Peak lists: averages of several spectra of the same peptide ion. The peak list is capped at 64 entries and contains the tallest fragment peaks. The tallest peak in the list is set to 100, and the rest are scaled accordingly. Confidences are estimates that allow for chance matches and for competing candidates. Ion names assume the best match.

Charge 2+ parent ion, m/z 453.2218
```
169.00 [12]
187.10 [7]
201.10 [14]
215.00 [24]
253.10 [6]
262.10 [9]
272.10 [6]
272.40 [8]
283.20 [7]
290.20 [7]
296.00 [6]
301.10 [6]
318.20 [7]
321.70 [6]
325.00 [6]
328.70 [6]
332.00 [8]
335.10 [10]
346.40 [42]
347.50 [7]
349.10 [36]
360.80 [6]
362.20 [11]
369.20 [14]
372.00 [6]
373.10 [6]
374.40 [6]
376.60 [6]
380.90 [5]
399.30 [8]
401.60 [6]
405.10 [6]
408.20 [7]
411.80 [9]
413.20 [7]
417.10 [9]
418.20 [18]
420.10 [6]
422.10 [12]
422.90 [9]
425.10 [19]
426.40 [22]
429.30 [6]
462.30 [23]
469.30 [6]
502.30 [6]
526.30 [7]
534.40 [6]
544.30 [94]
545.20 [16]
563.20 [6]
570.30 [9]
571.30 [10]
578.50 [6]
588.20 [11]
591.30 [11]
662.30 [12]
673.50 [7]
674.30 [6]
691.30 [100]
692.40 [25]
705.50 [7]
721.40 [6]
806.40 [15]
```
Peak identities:
| m/z | ion |
|---|---|
| 318.20 | y3 +GNK |
| 544.30 | y5 +PE |
| 691.30 | y6 +F |
| 346.40 | y6++ |
| 806.40 | y7 +D |
| 215.00 | b2 +VD |
| 362.20 | b3 +F |
| 588.20 | b5 +PE |
| 301.10 | y3-NH3 |
| 429.30 | y4-H2O |
| 526.30 | y5-H2O |
| 570.30 | b5-H2O |
| 187.10 | a2 |
| 545.20 | y5 13C |
| 692.40 | y6 13C |
Leading candidate: VDFPEGNK (confidence 95%)
PTMs: none
Molecular formula: C40H60N10O14
Calculated monoisotopic mass: 904.4290 Da
Explained intensity: 46%
Protein match: Myo-inositol transporter 2 (itr2, P87110)
Position in protein: 305-312
Taxon: Schizosaccharomyces pombe
Order not fixed by the main ion series: P4-E5, G6-K8

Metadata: The biological material was derived from Schizosaccharomyces pombe. Fragmentation type: CID. Fragments were measured at unit resolution, so match them within 0.5 m/z.